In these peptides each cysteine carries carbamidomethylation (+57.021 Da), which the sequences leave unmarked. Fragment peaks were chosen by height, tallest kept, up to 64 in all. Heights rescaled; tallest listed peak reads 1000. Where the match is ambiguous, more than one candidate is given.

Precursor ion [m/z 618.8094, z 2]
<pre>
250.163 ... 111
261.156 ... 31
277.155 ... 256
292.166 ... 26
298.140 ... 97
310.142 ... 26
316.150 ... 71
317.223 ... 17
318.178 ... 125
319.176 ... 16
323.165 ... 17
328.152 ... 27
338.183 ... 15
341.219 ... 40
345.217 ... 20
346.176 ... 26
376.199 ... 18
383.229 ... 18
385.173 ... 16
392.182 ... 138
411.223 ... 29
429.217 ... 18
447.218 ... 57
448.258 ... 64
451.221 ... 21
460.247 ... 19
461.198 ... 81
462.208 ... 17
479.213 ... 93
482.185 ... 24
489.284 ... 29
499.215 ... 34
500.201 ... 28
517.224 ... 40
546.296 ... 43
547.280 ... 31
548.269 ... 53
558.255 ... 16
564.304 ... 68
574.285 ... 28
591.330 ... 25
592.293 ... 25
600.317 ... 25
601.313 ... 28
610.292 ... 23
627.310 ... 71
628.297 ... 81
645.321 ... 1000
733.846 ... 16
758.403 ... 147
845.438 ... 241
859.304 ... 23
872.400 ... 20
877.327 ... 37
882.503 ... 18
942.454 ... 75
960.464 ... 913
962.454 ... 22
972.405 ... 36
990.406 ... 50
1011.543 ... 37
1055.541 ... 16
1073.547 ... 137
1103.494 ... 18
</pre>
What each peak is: y2 (261.16), b2 (277.16), LDS-H2O internal (298.14), PTE-H2O internal (310.14), LDS internal (316.15), y3 (318.18), y6^2+ (323.17), PTE internal (328.15), PTEG internal (385.17), b3 (392.18), y4 (447.22), a4 (451.22), b4-H2O (461.20), b4 (479.21), PTEGN internal (499.22), y5 (548.27), a5 (564.30), b5-H2O (574.29), b5 (592.29), precursor-NH3^2+ (610.29), y6-H2O (627.31), y6-NH3 (628.30), y6 (645.32), y7 (758.40), y8 (845.44), y9-H2O (942.45), y9 (960.46), y10-H2O (1055.54), y10 (1073.55)
Possible sequences:
1) YLDSLPTEGNK: 99%
Calculated mass: 1235.6034 Da; Share of listed intensity explained: 80%; Backbone bonds with an ion: 9 of 10; From protein: Fumarate hydratase class I (fumB, Q1D7K8); Observed mass: 1235.604 Da

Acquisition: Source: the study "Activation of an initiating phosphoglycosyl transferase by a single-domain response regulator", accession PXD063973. Taxonomy: Myxococcus xanthus DK 1622. The sample: strain: DK1622 background; material: cells. The proteins underwent trypsin digestion. Spectra were recorded on Orbitrap Exploris 480 using HCD fragmentation.